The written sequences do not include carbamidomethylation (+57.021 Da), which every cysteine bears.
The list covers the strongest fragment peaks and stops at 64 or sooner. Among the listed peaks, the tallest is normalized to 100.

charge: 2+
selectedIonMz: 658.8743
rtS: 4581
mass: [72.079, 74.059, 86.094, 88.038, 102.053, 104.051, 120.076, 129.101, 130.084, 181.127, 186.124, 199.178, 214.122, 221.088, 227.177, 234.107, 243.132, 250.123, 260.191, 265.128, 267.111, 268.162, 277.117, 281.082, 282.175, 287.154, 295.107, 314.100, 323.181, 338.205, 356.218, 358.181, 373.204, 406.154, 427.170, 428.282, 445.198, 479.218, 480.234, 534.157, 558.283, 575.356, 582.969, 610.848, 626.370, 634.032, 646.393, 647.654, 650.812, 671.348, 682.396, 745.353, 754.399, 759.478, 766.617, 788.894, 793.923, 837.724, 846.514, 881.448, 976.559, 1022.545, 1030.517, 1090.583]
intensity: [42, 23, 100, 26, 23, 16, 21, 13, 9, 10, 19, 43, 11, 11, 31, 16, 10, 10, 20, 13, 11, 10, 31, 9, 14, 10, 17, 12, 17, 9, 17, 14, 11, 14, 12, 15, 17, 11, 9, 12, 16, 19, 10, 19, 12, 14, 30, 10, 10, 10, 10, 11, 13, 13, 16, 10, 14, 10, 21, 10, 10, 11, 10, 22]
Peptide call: LLEDSLAFPALK
Conf.: high
Modified residues: none; Molecular formula: C62H101N13O18; Calculated monoisotopic mass: 1315.7388 Da; Error: -3.6 ppm; Matched intensity: 36%; Cleavages seen: 7 of 11; Protein match: SHSP domain-containing protein (L484_002575, W9QV68); Measured neutral mass: 1315.734 Da; Stretches of unproven order: P9-K12
Peak identities: 86.09 [L/I immonium], 199.18 [a2], 227.18 [b2], 646.39 [y6], 88.04 [D immonium], 1090.58 [y10], 846.51 [y8], 575.36 [y5], 356.22 [b3], 558.28 [b5], 428.28 [y4], 759.48 [y7], 671.35 [b6], 338.21 [b3-H2O], 130.08 [y1-NH3]

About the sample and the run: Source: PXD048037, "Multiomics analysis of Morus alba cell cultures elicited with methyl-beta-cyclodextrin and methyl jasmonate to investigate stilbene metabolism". Origin (species): Morus alba. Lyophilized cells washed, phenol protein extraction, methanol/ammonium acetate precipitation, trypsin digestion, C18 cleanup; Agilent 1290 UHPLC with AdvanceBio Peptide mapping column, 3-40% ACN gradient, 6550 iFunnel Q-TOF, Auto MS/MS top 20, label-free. Recorded for this sample: material: suspension culture cells; extract: total protein, phenol extraction, tryptic digest; time: 24 h. The protease used was trypsin. How were the spectra acquired? On 6550 iFunnel Q-TOF LC/MS, using CID.